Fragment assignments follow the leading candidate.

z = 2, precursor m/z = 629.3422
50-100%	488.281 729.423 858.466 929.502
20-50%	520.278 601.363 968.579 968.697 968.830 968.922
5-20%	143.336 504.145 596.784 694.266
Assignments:
488.281 → y4
601.363 → y5
729.423 → y6
858.466 → y7
929.502 → y8
520.278 → y9-18^2
Sequence: LSQAEQIALER
Est. probability: 99%
Mods: none; Elemental formula: C53H92N16O19; Bonds covered: 5 of 10; Source protein: Uncharacterized protein (SS50377_15743, V6LIL4); Species: Spironucleus salmonicida; Neutral mass: 1256.670 Da; Residues whose order the peaks leave open: L1-Q3, A8-R11

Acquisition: The biological material was derived from Spironucleus salmonicida. The sample: extract: native anti-HA co-immunoprecipitation eluate. The peptides result from digestion with trypsin. Measured on Orbitrap Fusion Lumos.